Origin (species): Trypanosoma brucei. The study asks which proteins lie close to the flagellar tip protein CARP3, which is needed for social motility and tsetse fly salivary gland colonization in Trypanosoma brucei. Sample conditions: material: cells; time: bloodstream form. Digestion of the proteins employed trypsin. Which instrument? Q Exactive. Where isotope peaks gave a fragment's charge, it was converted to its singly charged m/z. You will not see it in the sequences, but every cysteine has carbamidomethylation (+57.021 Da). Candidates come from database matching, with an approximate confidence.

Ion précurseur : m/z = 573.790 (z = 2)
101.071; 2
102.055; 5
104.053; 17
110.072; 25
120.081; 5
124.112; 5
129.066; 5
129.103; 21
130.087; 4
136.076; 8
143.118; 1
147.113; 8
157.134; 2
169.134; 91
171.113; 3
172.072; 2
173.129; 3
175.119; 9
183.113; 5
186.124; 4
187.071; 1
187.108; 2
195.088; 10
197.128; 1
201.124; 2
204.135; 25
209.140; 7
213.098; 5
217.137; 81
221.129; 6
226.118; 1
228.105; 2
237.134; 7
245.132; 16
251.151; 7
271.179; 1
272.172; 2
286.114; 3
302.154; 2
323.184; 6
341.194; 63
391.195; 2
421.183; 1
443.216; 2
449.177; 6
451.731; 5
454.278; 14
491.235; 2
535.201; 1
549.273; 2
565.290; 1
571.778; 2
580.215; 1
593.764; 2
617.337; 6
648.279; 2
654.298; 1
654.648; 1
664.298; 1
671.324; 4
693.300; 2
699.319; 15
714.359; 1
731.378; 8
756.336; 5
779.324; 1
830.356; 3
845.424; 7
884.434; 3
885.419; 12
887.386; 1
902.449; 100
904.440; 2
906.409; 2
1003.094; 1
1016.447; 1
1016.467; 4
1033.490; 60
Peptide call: IMGNNYIHGK (0.99)
PTMs: none | Formula: C50H79N15O14S | Monoisotopic mass: 1145.5652 Da | Intensity explained: 70% | Cleavages seen: 9 of 9 | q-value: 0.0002 | From protein: Elongation factor 2 (Tb10.70.2650, Q38BE4) | Taxon: Trypanosoma brucei | Measured neutral mass: 1145.565 Da | Stretches of unproven order: none
Labelled peaks: 902.449 = y8, 217.137 = a2, 341.194 = y3, 1033.490 = y9, 110.072 = imm. H, 204.135 = y2, 129.103 = y1-H2O, 104.053 = imm. M, 245.132 = b2, 454.278 = y4, 885.419 = y8-NH3, 195.088 = int HG, 136.076 = imm. Y, 731.378 = y6, 147.113 = y1, 251.151 = int IH, 845.424 = y7, 449.177 = int GNNY, 617.337 = y5, 323.184 = y3-H2O, 451.731 = y8++, 186.124 = y2-H2O, 1016.467 = y9-NH3, 130.087 = y1-NH3, 286.114 = int GNN, 302.154 = b3, 172.072 = int GN, 693.300 = b6, 187.108 = y2-NH3, 443.216 = y8-NH3++, 714.359 = y6-NH3